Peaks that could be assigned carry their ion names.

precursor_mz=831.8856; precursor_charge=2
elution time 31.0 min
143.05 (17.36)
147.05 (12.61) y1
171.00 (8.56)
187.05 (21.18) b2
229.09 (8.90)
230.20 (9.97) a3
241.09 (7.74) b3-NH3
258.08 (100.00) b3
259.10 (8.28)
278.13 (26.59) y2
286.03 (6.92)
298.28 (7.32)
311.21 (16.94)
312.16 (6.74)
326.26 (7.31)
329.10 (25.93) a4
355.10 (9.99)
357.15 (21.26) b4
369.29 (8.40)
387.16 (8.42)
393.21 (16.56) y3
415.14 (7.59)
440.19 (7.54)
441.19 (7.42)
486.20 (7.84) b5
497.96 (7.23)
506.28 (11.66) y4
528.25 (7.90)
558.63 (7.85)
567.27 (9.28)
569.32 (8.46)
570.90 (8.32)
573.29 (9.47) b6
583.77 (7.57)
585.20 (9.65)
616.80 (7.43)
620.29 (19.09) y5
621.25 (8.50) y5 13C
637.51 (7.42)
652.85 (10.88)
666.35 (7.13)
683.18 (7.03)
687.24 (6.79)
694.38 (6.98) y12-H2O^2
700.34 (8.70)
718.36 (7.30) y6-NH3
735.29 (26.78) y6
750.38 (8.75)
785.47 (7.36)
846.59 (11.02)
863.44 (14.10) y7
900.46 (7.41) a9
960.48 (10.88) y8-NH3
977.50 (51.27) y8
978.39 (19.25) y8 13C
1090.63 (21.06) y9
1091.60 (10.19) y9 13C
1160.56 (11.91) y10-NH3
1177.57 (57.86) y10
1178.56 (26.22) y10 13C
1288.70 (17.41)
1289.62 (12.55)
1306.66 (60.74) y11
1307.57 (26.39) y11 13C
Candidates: {"AN[+0.9840]AVESLNQDNLDMK": "98%"}
Molecular formula: C67H111N19O28S
Theoretical neutral mass: 1661.7567 Da
Precursor error: -0.0 ppm
Backbone bonds with an ion: 13 of 14
Organism: Ruminiclostridium cellulolyticum
Measured neutral mass: 1661.757 Da
Order not fixed by the main ion series: A1-N2

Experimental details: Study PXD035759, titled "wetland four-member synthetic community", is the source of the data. The sample: organism: Ruminiclostridium cellulolyticum + Desulfovibrio vulgaris + Methanospirillum hungatei + Methanosaeta concilii; strain: H10 + Hildenborough + JF-1 + GP6; material: cells (quad-culture cell pellet); medium: modified VM medium with 10 g/L cellulose. Proteins were cut into peptides with trypsin. MS instrument: LTQ Orbitrap Elite | fragmentation: HCD. Fragment masses are of low resolution, good to about 0.5 m/z.